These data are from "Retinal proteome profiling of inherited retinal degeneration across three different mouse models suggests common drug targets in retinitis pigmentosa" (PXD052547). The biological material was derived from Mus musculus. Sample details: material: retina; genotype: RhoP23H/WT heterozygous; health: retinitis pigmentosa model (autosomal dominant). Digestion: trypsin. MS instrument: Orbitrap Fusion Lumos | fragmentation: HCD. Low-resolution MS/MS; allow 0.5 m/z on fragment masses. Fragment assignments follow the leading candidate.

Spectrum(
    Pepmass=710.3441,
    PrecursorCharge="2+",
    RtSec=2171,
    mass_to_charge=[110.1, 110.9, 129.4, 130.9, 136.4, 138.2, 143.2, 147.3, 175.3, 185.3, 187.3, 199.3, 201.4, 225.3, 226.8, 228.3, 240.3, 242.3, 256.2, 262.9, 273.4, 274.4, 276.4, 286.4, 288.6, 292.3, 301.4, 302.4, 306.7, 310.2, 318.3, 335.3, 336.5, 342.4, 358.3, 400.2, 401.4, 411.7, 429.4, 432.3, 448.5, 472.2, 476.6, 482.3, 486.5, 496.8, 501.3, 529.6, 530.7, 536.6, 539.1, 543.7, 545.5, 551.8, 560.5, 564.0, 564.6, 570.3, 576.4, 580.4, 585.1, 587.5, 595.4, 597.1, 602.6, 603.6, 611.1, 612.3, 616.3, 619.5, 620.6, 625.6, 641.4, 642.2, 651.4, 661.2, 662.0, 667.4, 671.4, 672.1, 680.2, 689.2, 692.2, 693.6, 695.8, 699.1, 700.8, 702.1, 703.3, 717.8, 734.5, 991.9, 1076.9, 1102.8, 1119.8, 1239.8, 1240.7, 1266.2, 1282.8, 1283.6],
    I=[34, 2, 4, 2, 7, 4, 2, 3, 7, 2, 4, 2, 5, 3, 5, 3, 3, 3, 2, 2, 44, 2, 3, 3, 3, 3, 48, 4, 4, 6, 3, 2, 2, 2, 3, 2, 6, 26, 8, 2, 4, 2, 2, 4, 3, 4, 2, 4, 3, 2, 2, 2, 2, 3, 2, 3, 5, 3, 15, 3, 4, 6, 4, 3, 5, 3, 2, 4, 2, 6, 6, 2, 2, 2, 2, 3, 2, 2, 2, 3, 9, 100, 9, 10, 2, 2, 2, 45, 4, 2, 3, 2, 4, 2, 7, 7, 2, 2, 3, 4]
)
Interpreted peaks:
136.4  immonium Y
175.3  y1
273.4  a2
301.4  b2
318.3  y2-NH3
335.3  y2
401.4  a3
429.4  b3
448.5  y3
486.5  b4
570.3  b5-NH3
587.5  b5
619.5  y4
734.5  y5
1119.8  y9
1282.8  y10
Matches:
1. HYQGTVDK[+43.0058]LC[+57.0215]R (confidence 0.90)
Theoretical neutral mass: 1418.6725 Da
Mass error: +0.8 ppm
Explained intensity: 25%
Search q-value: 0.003
Species: Mus musculus
Measured neutral mass: 1418.674 Da
Residues the ladder does not order: none